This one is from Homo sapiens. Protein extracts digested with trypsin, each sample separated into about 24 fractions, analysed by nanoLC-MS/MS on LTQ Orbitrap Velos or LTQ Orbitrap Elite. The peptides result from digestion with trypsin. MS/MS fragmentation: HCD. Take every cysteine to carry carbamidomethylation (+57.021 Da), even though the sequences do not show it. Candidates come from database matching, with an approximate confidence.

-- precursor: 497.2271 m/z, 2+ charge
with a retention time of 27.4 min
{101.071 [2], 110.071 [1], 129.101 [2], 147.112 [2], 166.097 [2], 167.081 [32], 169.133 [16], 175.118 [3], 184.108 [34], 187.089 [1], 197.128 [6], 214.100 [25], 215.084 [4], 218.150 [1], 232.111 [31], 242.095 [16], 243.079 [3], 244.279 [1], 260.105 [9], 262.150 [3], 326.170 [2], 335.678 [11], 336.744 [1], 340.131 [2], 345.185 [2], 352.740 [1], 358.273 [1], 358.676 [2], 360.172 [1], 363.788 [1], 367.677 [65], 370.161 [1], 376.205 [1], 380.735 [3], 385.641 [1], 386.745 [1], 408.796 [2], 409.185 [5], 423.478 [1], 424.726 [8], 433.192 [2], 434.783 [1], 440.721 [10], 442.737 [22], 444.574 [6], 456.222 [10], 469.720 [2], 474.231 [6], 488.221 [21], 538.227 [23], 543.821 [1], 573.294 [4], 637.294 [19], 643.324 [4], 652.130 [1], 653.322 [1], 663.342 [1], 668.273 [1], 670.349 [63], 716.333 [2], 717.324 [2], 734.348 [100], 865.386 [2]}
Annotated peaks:
101.07 → a1
169.13 → internal PV-CO
175.12 → y1
197.13 → internal PV
232.11 → a2
242.10 → b2-H2O
243.08 → b2-NH3
260.11 → b2
262.15 → y2
326.17 → internal PVE
335.68 → y6-CH4SO 2+
340.13 → b3-NH3
345.19 → y3-CH4SO
358.68 → y6-H2O 2+
367.68 → y6 2+
409.19 → y3
456.22 → b4
474.23 → y4-CH4SO
488.22 → parent-H2O 2+
538.23 → y4
573.29 → y5-CH4SO
637.29 → y5
670.35 → y6-CH4SO
716.33 → y6-H2O
717.32 → y6-NH3
734.35 → y6
865.39 → y7
First choice: QMPVEM(ox)SR (firm)
PTMs: oxidation on M6
Calculated monoisotopic mass: 992.4419 Da
Precursor error: -2.3 ppm
Intensity explained: 70%
Precursor neutral mass: 992.440 Da